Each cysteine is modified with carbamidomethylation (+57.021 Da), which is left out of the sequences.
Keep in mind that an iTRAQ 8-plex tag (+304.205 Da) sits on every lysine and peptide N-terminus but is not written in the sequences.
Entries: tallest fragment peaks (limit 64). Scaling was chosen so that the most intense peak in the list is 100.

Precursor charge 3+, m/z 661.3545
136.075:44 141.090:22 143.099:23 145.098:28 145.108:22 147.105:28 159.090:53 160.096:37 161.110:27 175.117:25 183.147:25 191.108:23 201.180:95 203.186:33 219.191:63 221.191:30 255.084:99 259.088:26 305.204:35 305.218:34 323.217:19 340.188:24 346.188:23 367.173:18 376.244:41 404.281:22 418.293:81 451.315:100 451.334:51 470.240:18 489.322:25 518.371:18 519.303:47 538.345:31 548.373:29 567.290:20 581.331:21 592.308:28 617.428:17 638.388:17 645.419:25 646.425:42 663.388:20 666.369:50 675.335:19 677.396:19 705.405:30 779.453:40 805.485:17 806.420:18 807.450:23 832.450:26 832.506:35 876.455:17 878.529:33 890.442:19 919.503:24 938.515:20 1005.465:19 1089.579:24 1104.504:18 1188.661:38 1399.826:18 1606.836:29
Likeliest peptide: VDFIVVDSQTLDGNR - 99%
PTMs: only the fixed ones; Calculated monoisotopic mass: 1981.0423 Da; Error: -0.3 ppm; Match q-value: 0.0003; Neutral mass: 1981.042 Da
Assignments:
mz,ion
666.369,b3
519.303,b2
779.453,b4
878.529,b5
175.117,y1
346.188,y3
404.281,b1
1005.465,y9
675.335,y6
890.442,y8
638.388,a3

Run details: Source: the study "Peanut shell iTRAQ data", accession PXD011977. Species of origin: Arachis hypogaea. Sample conditions: run type: fraction series; material: shell; extract: high-pH reversed-phase peptide fraction; itraq channels: mixed treatment conditions. The protease here was trypsin. These spectra were measured on TripleTOF 5600.